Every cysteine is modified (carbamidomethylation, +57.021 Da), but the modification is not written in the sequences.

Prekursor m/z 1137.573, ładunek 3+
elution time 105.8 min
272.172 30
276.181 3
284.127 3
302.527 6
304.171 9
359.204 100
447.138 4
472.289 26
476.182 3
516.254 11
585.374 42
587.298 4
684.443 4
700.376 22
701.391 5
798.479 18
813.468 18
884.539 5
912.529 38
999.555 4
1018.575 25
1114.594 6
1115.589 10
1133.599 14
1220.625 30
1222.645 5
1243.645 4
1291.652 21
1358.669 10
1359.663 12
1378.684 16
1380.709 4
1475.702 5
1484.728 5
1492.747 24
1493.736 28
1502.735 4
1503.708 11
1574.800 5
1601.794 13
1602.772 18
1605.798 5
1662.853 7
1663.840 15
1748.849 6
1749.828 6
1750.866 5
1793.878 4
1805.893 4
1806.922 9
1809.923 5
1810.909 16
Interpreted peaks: 272.17 -> y2+, 276.18 -> a2+, 284.13 -> int PDA, 304.17 -> b2+, 359.20 -> y3+, 447.14 -> int SDED, 472.29 -> y4+, 516.25 -> b4+, 585.37 -> y5+, 587.30 -> b5+, 684.44 -> y6+, 700.38 -> b6+, 798.48 -> y7+, 813.47 -> b7+, 884.54 -> a8+, 912.53 -> b8+, 999.56 -> b9+, 1018.58 -> y9+, 1114.59 -> b10+, 1115.59 -> y10-H2O+, 1133.60 -> y10+, 1220.63 -> y11+, 1243.65 -> b11+, 1291.65 -> y12+, 1358.67 -> b12+, 1359.66 -> b12+ isotope, 1378.68 -> y13+, 1475.70 -> y14-NH3+, 1484.73 -> b14-H2O+, 1492.75 -> y14+, 1502.74 -> b14+, 1601.79 -> b15+, 1605.80 -> y15+, 1662.85 -> y16+, 1748.85 -> b16+, 1805.89 -> b17+, 1809.92 -> y17+
Sequences that fit:
#1 RFPDAILVSDEDGSVFGLNSASDGYNVIISPR [99%]
Modifications: none
Molecular formula: C150H232N40O51
Explained intensity: 80%
Bonds covered: 26 of 31
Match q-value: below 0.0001
Order taken from the database: R1-F2, P3-D4, G13-S14, G24-Y25, P31-R32

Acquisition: The sample derives from Microbacterium sp. Conditions of this sample: strain: HG3. The proteins had been digested by trypsin. Measurements were performed with Q Exactive HF as the instrument.